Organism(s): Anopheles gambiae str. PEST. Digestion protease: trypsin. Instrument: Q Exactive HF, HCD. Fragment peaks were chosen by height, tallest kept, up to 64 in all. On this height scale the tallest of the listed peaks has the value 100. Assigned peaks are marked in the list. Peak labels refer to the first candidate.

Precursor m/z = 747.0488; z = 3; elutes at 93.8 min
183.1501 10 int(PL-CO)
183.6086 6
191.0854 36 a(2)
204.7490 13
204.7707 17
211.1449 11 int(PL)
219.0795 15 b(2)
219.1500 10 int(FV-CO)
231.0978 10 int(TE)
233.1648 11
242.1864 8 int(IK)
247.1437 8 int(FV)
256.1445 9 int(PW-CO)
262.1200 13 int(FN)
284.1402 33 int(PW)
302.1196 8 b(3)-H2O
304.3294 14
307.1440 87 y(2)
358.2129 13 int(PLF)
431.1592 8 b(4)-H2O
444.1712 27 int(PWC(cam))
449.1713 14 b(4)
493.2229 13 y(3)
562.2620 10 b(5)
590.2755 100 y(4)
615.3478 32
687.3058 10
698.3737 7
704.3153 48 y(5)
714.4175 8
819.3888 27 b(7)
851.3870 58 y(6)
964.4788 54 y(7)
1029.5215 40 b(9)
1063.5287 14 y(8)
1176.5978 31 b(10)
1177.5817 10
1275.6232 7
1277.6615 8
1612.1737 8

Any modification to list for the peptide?
Yes: carbamidomethylation on C17.

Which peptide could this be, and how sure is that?
* SMTEIKEPLFVLFNPWC(cam)K (99%)

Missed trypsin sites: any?
The enzyme failed to cut after K6, giving a count of 1.

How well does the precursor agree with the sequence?
That is an error of +1.3 ppm, since the calculated m/z is 747.0478.

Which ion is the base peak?
The peak at m/z 590.2755 is y(4): the last 4 residues (PWCK), charge 1+.

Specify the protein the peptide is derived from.
Transglutaminase (AGAP009099, D2K8K8), residues 179 to 196; the same sequence is also encoded elsewhere (other genes: 1).